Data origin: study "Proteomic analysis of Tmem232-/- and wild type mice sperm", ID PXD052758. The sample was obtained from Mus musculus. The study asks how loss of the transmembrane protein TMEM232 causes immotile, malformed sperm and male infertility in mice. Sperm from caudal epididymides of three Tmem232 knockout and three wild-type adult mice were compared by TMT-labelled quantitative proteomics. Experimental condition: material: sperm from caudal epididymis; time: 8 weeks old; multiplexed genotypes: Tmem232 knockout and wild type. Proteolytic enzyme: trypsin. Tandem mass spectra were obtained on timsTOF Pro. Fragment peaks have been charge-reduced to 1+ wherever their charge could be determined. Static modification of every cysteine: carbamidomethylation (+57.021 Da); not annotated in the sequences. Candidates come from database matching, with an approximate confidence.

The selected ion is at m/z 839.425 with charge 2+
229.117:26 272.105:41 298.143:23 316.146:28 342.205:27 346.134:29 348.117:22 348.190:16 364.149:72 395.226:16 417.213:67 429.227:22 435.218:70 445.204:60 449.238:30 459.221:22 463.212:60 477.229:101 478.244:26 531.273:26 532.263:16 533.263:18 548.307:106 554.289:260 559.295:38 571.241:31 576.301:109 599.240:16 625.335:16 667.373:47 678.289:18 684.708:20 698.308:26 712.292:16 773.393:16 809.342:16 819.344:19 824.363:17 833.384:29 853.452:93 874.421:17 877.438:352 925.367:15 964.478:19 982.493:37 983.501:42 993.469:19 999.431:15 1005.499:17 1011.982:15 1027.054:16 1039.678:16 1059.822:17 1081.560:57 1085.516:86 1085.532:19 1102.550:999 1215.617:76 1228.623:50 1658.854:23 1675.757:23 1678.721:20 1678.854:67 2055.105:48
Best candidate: VESFLPQPFTDEIR - 99%
Modifications: none
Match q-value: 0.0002
Precursor neutral mass: 1676.835 Da
Residues the ladder does not order: V1-E2, P8-T10, D11-R14
Marked peaks:
532.263  y4
877.438  y7
1005.499  y8
1102.550  y9
1215.617  y10
229.117  b2
316.146  b3
463.212  b4
576.301  b5
1085.532  y9-NH3
298.143  b3-H2O
445.204  b4-H2O
435.218  a4
548.307  a5
348.190  int. SFL
364.149  int. ESF
477.229  int. ESFL